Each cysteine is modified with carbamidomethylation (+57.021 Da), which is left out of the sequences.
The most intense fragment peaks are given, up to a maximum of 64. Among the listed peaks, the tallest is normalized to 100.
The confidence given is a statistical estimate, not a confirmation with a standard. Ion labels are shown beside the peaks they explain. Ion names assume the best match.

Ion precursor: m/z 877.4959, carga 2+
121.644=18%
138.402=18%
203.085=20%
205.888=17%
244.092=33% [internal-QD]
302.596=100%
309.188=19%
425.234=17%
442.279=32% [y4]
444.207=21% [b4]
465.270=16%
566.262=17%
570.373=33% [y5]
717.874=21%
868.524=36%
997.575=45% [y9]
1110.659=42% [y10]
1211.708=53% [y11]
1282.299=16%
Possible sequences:
1. TVQDVTLEANIKPGLR: fairly high
Chemical formula: C76H132N22O25; Matched intensity: 45%; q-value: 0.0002; Source protein: J domain-containing protein (ASPBRDRAFT_33243, A0A1L9UAE6); Protein positions: 237-252; Species: Aspergillus brasiliensis; Neutral mass: 1752.977 Da; Residues the ladder does not order: T1-D4, E8-I11, P13-R16

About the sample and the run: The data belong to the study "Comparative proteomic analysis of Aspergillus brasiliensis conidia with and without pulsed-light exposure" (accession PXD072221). Taxonomy: Aspergillus brasiliensis CBS 101740. Recorded for this sample: strain: CBS 101740; material: conidia; treatment: untreated control; dose: 0 J/cm2. Peptides were generated by digestion with trypsin. MS instrument: Q Exactive HF.